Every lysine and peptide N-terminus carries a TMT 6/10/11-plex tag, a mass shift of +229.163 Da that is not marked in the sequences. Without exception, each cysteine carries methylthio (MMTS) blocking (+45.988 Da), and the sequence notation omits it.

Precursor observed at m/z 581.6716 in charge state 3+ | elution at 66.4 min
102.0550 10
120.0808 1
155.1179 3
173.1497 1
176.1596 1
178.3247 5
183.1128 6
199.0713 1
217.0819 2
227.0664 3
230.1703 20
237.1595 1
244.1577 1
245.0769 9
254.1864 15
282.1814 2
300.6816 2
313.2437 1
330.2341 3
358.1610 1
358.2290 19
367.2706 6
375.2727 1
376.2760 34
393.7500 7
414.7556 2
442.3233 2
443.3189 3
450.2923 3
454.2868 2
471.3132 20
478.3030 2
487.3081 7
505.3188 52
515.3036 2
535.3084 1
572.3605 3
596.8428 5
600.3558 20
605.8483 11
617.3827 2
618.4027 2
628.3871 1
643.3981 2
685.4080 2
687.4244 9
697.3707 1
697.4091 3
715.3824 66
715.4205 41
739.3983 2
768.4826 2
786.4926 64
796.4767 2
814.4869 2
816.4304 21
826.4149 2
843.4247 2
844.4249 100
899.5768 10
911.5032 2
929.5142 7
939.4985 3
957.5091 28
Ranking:
1. QLEDELVSLQ(-17.03)K 75%
2. other 25%
Ions assigned:
- b5, 844.4249
- b4, 715.3824
- y5, 786.4926
- y1, 376.2760
- b6, 957.5091
- a5, 816.4304
- b2, 471.3132
- intact tag, 230.1703
- b3, 600.3558
- b1, 358.2290
- immonium E, 102.0550
- y6, 899.5768
- y4, 687.4244
- internal ED, 245.0769
- y5++, 393.7500
- a6, 929.5142
- y2, 487.3081
- y6++, 450.2923
- internal ED-H2O, 227.0664
- a2, 443.3189
- a3, 572.3605
- a1, 330.2341
- b6-H2O, 939.4985
- b5-H2O, 826.4149
- y5-H2O, 768.4826
- internal ED-CO, 217.0819
- b2-NH3, 454.2868
- b4-H2O, 697.3707
- internal LED, 358.1610
- y2++, 244.1577

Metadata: Biological source: Mus musculus. Sample details: strain: C57BL/6J; material: quadriceps muscle; extract: TiO2 phosphopeptide enrichment (acetyl-lysine flow-through); sex: male; mixed groups: young, aged, aged + Corylin, pooled reference. Proteins were digested with trypsin. Spectrometer: Orbitrap Fusion Lumos.